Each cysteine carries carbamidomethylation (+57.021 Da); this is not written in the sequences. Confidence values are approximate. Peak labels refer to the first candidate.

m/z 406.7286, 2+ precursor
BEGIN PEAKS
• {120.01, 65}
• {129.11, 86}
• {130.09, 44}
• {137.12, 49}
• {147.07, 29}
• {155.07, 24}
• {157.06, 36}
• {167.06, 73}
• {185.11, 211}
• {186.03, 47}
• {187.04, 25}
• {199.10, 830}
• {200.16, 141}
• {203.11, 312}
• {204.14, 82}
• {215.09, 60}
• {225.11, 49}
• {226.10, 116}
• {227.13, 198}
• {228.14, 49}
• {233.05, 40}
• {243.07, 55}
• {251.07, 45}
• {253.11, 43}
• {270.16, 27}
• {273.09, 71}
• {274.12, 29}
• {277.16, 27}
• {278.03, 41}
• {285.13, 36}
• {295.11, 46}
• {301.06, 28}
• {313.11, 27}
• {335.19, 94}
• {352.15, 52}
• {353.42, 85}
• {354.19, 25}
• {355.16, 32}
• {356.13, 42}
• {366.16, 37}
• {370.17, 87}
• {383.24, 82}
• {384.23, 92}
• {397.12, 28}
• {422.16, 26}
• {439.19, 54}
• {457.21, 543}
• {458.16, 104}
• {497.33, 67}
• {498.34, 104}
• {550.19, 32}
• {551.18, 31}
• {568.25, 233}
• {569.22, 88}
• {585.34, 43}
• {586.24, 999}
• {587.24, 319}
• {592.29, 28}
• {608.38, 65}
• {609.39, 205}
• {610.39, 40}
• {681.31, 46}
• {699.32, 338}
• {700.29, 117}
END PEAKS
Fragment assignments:
- y1, 185.11
- y2, 313.11
- y3, 370.17
- y4, 457.21
- y5, 586.24
- y6, 699.32
- b2, 227.13
- b3, 356.13
- y1-H2O, 167.06
- y2-H2O, 295.11
- y3-H2O, 352.15
- y4-H2O, 439.19
- y5-H2O, 568.25
- y6-H2O, 681.31
- a2, 199.10
- y4 13C, 458.16
- y5 13C, 587.24
- y6 13C, 700.29
What it could be:
1. LLESGQR[Label:13C(6)15N(4)]: 99%
PTMs: a heavy SILAC label on R7
Calculated monoisotopic mass: 811.4427 Da
Explained intensity: 60%
Bond coverage: 6 of 6
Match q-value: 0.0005
Source protein: Obg-like ATPase 1 (OLA1, P38219)
Taxon: Saccharomyces cerevisiae

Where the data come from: The sample analysed here came from Saccharomyces cerevisiae. The study asks whether the conserved aspartic protease Ddi1 helps repair DNA-protein crosslinks in budding yeast. Chromatin from yeast lacking WSS1 and DDI1, complemented with either wild-type DDI1 or the protease-dead ddi1-D220A and treated with hydroxyurea, was compared by SILAC proteomics. Recorded for this sample: material: chromatin fraction. Protein digestion was performed with trypsin. Fragmentation: HCD; instrument: Orbitrap Fusion. Fragments were measured at unit resolution, so match them within 0.5 m/z.